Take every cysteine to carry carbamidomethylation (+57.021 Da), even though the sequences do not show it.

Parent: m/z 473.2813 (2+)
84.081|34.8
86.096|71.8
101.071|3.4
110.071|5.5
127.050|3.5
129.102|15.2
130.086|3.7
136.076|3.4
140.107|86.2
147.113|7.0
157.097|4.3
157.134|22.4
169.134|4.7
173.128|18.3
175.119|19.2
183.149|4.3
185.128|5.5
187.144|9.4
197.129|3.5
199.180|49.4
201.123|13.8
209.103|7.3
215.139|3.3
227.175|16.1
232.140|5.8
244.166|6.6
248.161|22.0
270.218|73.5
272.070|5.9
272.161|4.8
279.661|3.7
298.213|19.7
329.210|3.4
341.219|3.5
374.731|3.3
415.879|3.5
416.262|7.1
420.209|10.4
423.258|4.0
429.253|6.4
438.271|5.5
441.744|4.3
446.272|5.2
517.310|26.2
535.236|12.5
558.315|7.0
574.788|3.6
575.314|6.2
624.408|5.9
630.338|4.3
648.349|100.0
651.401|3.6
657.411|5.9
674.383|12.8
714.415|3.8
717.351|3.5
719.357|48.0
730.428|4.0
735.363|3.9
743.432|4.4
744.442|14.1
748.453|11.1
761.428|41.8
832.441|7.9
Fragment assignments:
mz,ion
175.119,y1 +R
232.140,y2 +G
416.262,y3 +K[+56.0262]
517.310,y4 +T
648.349,y5 +M
761.428,y6 +L
298.213,b2 +K[+56.0262]L
429.253,b3 +M
630.338,y5-H2O
157.134,a1
270.218,a2
86.096,imm. L/I
ID: K[+56.0262]LMTK[+56.0262]GR (0.80); alternatively [+56.0262]-KLMTK[+56.0262]GR (0.10)
From protein: NADPH--cytochrome P450 reductase (POR, P16435)
Location: 664-670

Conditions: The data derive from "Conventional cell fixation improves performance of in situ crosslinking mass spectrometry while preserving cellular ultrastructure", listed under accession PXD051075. Species listed for the study: Escherichia coli and Homo sapiens. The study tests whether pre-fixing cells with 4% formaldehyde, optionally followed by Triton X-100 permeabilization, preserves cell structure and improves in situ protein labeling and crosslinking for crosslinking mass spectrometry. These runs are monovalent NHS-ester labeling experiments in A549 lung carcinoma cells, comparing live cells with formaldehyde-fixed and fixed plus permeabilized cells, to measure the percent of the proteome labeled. The sample: strain: A549; material: cells; treatment: 4% formaldehyde fixation; dose: 1 mM labeling reagent; time: 30 min labeling; medium: Ham's F-12K with 10% FBS. Enzyme: trypsin. Measured on Orbitrap Eclipse (HCD).